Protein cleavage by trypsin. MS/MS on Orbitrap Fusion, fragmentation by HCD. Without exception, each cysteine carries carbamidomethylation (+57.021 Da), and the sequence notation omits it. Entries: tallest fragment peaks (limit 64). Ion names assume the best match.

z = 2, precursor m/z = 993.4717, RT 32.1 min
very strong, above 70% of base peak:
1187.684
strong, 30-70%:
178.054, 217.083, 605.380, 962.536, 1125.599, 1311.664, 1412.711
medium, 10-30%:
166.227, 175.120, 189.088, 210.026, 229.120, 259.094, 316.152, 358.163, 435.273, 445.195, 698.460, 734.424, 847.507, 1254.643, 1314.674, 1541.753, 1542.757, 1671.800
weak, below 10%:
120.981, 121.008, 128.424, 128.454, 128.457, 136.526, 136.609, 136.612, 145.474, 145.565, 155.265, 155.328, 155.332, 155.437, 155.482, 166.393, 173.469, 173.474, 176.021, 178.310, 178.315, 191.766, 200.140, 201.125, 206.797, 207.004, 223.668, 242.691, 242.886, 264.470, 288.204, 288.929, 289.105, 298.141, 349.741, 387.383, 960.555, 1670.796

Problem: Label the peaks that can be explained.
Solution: y1 +R (175.12); y2 +I (288.20); y3 +F (435.27); y5 +GL (605.38); y6 +E (734.42); y7 +L (847.51); y8 +D (962.54); y9 +Y (1125.60); y10 +E (1254.64); y11 +G (1311.66); y12 +T (1412.71); y13 +E (1541.75); y14 +E (1670.80); b2 +SE (217.08); b3 +V (316.15); b4 +E (445.20); b3-H2O (298.14); a2 (189.09); internal-EV-CO (201.13); internal-EV (229.12); internal-EE (259.09); internal-EVE (358.16); y13 13C (1542.76); y14 13C (1671.80)

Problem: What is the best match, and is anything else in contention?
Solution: SEVEETGEYDLEGLFIR
Posterior probability: 99%
Other possibilities: n/a